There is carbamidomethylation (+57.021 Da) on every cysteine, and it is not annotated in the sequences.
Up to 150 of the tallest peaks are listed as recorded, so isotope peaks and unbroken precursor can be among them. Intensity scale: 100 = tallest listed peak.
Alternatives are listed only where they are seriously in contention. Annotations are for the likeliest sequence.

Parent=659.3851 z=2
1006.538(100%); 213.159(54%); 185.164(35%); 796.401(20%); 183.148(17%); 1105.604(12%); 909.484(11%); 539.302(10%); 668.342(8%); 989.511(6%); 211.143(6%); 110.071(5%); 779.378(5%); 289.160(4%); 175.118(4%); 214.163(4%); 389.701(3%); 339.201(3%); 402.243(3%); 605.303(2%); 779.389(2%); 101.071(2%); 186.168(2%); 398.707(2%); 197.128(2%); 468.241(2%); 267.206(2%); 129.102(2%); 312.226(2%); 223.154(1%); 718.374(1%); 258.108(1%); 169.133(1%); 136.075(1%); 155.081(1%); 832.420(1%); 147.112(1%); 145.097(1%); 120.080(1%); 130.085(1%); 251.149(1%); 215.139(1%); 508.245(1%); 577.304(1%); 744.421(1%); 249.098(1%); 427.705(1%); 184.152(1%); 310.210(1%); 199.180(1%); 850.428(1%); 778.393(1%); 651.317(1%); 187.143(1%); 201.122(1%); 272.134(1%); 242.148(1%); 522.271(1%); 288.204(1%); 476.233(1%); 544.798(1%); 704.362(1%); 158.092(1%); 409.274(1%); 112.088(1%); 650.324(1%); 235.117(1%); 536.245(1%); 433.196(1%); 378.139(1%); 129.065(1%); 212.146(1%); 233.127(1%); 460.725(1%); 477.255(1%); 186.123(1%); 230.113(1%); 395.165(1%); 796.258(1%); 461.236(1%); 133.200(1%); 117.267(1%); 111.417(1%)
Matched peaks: y1 +R (175.118) | y2 +N (289.160) | y3 +I (402.243) | y4 +H (539.302) | y5 +E (668.342) | y6 +Q (796.401) | y6^2+ (398.707) | y7 +I (909.484) | y8 +P (1006.538) | y9 +V (1105.604) | b2 +VL (213.159) | b3 +V (312.226) | b4 +P (409.274) | y1-NH3 (158.092) | y2-NH3 (272.134) | y4-NH3 (522.271) | y5-NH3 (651.317) | y6-H2O (778.393) | y6-NH3 (779.378) | y6-H2O^2+ (389.701) | y8-NH3 (989.511) | y9-NH3^2+ (544.798) | a2 (185.164) | internal-VP-CO (169.133) | internal-PI-CO (183.148) | internal-VP (197.128) | internal-PI (211.143) | internal-HI-CO (223.154) | internal-QE-CO (230.113) | internal-IQ (242.148) | internal-HI (251.149) | internal-QE (258.108) | internal-LVP (310.210) | internal-PIQ (339.201) | internal-QEH (395.165) | internal-PIQE (468.241) | internal-IQEH (508.245) | internal-PIQEH (605.303) | imm. Q (101.071) | imm. H (110.071) | imm. R-NH3 (112.088) | internal-PI-CO 13C (184.152) | a2 13C (186.168) | internal-PI 13C (212.146) | b2 13C (214.163)
Rank 1: VLVPIQEHINR, very high, 99%
Molecular formula: C59H100N18O16
Intensity explained: 92%
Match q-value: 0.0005
From protein: Isocitrate lyase (DASC09_003340, A0AAV5QE71)
Stretches of unproven order: V1-L2

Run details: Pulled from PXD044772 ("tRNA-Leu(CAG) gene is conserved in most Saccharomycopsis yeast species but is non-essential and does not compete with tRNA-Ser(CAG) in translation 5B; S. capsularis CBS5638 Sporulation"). Taxon: Saccharomycopsis capsularis. Recorded for this sample: strain: CBS5638; material: cells; treatment: sporulation; time: 24 days; medium: YM agar. The digesting enzyme was trypsin. The instrument in this experiment was Q Exactive. Multiply charged fragments may be listed at their singly charged m/z, since the data were charge-deconvoluted.